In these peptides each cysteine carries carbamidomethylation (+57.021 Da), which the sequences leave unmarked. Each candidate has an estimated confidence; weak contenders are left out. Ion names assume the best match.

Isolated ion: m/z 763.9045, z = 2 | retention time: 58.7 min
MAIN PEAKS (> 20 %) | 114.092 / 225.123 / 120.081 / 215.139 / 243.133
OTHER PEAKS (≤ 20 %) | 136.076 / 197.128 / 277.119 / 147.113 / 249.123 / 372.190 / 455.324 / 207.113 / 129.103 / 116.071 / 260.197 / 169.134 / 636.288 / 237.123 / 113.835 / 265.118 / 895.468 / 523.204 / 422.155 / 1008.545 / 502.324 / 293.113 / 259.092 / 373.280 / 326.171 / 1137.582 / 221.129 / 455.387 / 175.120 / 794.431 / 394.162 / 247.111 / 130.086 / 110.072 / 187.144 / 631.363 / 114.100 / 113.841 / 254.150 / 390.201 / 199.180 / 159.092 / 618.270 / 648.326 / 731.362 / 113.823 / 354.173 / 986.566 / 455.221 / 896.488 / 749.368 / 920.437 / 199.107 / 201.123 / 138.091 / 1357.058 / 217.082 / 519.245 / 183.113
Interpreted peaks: y1 (147.113), y2 (260.197), y3 (373.280), y4 (502.324), y5 (631.363), y6 (794.431), y7 (895.468), y8 (1008.545), y9 (1137.582), b2 (243.133), b3 (390.201), b4 (519.245), y1-H2O (129.103), y1-NH3 (130.086), b2-H2O (225.123), b3-H2O (372.190), a1 (114.092), a2 (215.139), internal-TF-CO (221.129), internal-TY-CO (237.123), internal-TF (249.123), internal-EE (259.092), internal-TY (265.118), internal-FE (277.119), internal-YE (293.113), internal-TYE (394.162), internal-YEE (422.155), internal-TYEE (523.204), imm(F) (120.081), imm(Y) (136.076)
Sequence: (+42.01)-VTFELTYEELLK, probability 99%
PTMs: acetylation on the N-terminus
Formula: C72H111N13O23
Bond coverage: 10 of 11
Source protein: Inter-alpha-trypsin inhibitor heavy chain H3 (ITIH3, Q06033)

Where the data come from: The sample analysed here came from Homo sapiens. enzyme=trypsin. The fragmentation method was HCD.